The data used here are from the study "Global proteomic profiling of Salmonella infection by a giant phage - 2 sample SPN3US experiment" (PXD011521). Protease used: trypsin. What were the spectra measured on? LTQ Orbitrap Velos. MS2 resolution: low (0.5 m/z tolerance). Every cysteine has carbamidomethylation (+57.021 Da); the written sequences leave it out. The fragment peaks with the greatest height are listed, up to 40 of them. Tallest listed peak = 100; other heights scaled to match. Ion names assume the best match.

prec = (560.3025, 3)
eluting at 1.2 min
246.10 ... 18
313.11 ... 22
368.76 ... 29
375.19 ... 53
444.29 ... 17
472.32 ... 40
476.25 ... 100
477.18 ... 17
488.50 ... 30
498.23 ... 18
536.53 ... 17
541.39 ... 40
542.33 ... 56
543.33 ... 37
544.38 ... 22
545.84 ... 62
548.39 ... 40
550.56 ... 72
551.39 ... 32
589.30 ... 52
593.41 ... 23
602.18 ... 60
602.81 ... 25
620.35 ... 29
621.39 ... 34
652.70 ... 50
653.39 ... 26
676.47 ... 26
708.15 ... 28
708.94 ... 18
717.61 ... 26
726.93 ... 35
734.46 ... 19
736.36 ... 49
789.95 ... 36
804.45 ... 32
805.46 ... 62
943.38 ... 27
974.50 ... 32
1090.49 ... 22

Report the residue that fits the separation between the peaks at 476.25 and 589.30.
The spacing of 113.05 matches leucine or isoleucine (L/I), whose residue mass is 113.08.

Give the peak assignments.
ion	m/z
y2 +AR	246.10
y3 +E	375.19
y4 +T	476.25
y5 +I	589.30
y6 +F	736.36
y6(2+)	368.76
y13(2+)	676.47
y14(2+) +T	726.93
b10	943.38
b11 +F	1090.49
b11(2+)	545.84
b12(2+) +I	602.18
b13(2+) +T	652.70
b14(2+) +E	717.61
b12-H2O(2+)	593.41
a5	444.29
b10(2+) or b5	472.32
y4 iso1	477.18

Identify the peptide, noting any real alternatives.
1. ILTGSEGTLAFITEAR (prob. 0.99)

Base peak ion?
m/z 476.25: y4, the last 4 residues (TEAR), charge 1+.

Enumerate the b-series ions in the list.
b10, b11, b12, b13 and b14.

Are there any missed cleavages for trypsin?
No site was missed.